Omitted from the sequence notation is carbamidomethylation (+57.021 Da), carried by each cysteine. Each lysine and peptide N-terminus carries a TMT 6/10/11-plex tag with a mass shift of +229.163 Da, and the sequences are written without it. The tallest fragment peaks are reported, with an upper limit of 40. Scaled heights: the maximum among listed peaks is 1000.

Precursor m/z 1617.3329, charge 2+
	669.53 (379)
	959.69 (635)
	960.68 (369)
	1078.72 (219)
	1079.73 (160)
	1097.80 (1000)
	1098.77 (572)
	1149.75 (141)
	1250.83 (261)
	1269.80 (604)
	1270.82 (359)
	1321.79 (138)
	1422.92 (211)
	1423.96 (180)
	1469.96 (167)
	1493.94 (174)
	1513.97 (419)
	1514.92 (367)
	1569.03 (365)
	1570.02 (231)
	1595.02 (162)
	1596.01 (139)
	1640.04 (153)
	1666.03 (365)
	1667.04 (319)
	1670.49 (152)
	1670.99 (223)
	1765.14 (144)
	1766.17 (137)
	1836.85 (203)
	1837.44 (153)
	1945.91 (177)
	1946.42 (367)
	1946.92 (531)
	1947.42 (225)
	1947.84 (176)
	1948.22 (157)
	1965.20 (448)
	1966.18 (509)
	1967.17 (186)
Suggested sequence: LNPN(+0.98)VTLDGDSLVATATATASAEQEGTK
Confidence: toss-up
Lower-ranked matches: LN(+0.98)PNVTLDGDSLVATATATASAEQEGTK, long shot
The fragments leave the site open.
Ion assignments for the leading candidate:
b4 669.53
y8 1078.72
b8 1097.80
b8 13C 1098.77
y9 1149.75
y10 1250.83
b10 1269.80
b10 13C 1270.82
y11 1321.79
y12 1422.92
y12 13C 1423.96
b12 1469.96
y13 1493.94
b13 1569.03
b13 13C 1570.02
y14 1595.02
y14 13C 1596.01
b14 1640.04
y15 1666.03
y15 13C 1667.04
y16 1765.14
y16 13C 1766.17
y18 1965.20
y18 13C 1966.18

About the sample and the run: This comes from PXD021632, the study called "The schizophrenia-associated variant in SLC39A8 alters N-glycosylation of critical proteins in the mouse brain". Sample details: organism: Mus musculus; material: cerebral cortex; time: adult; extract: N-glycopeptides (HILIC and multi-lectin enrichment, PNGase F deglycosylated); fraction: 8. Enzymatic digestion was performed using trypsin. Instrument: Orbitrap Fusion Lumos, CID. Low-resolution MS/MS; allow 0.5 m/z on fragment masses.